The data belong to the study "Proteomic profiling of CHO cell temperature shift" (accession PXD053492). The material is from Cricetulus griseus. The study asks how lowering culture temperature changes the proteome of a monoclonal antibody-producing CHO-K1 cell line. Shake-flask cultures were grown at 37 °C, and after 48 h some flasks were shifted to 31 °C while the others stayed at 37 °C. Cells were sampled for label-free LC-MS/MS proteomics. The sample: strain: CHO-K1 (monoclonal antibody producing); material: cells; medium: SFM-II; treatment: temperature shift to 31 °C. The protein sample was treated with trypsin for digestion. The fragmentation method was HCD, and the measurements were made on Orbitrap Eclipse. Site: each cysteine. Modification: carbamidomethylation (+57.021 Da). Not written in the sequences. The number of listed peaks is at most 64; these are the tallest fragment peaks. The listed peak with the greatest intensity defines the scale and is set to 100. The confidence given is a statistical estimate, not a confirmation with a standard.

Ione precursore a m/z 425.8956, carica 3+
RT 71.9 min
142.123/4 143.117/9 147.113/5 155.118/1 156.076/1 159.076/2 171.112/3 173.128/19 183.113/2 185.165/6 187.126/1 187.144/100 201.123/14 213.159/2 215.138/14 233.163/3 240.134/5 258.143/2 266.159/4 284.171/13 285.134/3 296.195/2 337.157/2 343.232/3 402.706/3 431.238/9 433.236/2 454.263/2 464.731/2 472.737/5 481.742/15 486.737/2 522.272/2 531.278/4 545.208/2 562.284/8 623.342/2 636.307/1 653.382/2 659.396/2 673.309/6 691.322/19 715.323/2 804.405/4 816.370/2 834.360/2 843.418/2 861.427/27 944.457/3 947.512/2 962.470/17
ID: TIVTGIEMFHK 99%
Chemical formula: C58H94N14O16S
Intensity explained: 90%
Bond coverage: 9 of 10
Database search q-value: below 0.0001
Precursor neutral mass: 1274.665 Da
Order not fixed by the main ion series: T1-I2
Annotation:
142.123/4[n/a] 143.117/9[int. GI-CO] 147.113/5[y1] 155.118/1[n/a] 156.076/1[n/a] 159.076/2[int. TG] 171.112/3[int. GI] 173.128/19[int. VT-CO] 183.113/2[int. VT-H2O] 185.165/6[int. IV-CO] 187.126/1[n/a] 187.144/100[a2] 201.123/14[int. VT] 213.159/2[int. IV] 215.138/14[b2] 233.163/3[n/a] 240.134/5[int. VTG-H2O] 258.143/2[int. VTG] 266.159/4[y2-H2O] 284.171/13[y2] 285.134/3[int. FH] 296.195/2[b3-H2O] 337.157/2[y5-H2O(2+)] 343.232/3[n/a] 402.706/3[y6(2+)] 431.238/9[y3] 433.236/2[n/a] 454.263/2[b5-H2O] 464.731/2[n/a] 472.737/5[y8-H2O(2+)] 481.742/15[y8(2+)] 486.737/2[n/a] 522.272/2[y9-H2O(2+)] 531.278/4[y9(2+)] 545.208/2[n/a] 562.284/8[y4] 623.342/2[n/a] 636.307/1[n/a] 653.382/2[n/a] 659.396/2[n/a] 673.309/6[y5-H2O] 691.322/19[y5] 715.323/2[n/a] 804.405/4[y6] 816.370/2[n/a] 834.360/2[n/a] 843.418/2[y7-H2O] 861.427/27[y7] 944.457/3[y8-H2O] 947.512/2[n/a] 962.470/17[y8]